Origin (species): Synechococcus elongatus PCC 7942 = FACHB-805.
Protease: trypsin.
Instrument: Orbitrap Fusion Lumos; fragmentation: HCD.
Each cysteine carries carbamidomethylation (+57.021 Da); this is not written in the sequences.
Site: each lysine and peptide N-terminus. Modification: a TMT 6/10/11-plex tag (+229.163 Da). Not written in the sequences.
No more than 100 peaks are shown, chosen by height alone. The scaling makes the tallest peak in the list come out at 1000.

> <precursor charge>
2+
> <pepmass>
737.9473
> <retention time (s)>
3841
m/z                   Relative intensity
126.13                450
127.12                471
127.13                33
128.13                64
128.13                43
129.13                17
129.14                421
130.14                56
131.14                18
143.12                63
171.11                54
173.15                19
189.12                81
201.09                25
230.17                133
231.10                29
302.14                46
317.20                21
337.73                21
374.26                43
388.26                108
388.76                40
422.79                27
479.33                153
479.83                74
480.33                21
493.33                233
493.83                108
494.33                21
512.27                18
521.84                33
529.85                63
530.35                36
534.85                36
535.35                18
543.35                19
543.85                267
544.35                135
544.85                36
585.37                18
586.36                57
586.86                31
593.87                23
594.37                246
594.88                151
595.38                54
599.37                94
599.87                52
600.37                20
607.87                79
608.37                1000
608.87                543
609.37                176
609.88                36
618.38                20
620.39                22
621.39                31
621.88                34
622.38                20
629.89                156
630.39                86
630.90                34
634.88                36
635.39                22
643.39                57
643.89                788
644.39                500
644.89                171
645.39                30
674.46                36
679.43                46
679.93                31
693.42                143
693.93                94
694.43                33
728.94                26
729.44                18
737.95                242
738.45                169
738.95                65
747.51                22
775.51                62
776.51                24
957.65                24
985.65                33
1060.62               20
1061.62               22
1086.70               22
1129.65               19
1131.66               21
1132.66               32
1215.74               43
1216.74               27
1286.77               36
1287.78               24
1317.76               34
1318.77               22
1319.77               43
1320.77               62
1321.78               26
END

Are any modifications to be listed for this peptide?
No, there is none to report.

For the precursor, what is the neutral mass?
The expression (m/z − 1.00728) × 2 evaluates to 1473.880 Da.

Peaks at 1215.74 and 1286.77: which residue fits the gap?
It works out to 71.03, which fits alanine (A) (residue mass 71.04).

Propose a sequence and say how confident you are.
SKTPLTEAVA, probability 99%

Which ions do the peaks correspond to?
mz,ion
126.13,reporter ion
127.12,reporter ion
127.13,reporter ion
128.13,reporter ion
128.13,reporter ion
129.13,reporter ion
129.14,reporter ion
130.14,reporter ion
131.14,reporter ion
171.11,y2-H2O
189.12,y2
201.09,internal EA
230.17,cleaved tag
231.10,internal TE
302.14,internal TEA
317.20,b1
493.33,b5²⁺
493.83,b5²⁺ isotope
494.33,b5²⁺ 2nd isotope
512.27,internal PLTEA
534.85,b6-H2O²⁺
535.35,b6-H2O²⁺ isotope
543.85,b6²⁺
544.35,b6²⁺ isotope
544.85,b6²⁺ 2nd isotope
599.37,b7-H2O²⁺
599.87,b7-H2O²⁺ isotope
600.37,b7-H2O²⁺ 2nd isotope
608.37,b7²⁺
608.87,b7²⁺ isotope
609.37,b7²⁺ 2nd isotope
609.88,b7²⁺ 3rd isotope
634.88,b8-H2O²⁺
635.39,b8-H2O²⁺ isotope
643.89,b8²⁺
644.39,b8²⁺ isotope
644.89,b8²⁺ 2nd isotope
645.39,b8²⁺ 3rd isotope
674.46,b2
693.42,b9²⁺
693.93,b9²⁺ isotope
694.43,b9²⁺ 2nd isotope
728.94,prec-H2O²⁺
729.44,prec-H2O²⁺ isotope
737.95,prec²⁺
738.45,prec²⁺ isotope
738.95,prec²⁺ 2nd isotope
747.51,a3
775.51,b3
776.51,b3 isotope
957.65,a5
985.65,b5
1086.70,b6
1215.74,b7
1216.74,b7 isotope
1286.77,b8
1287.78,b8 isotope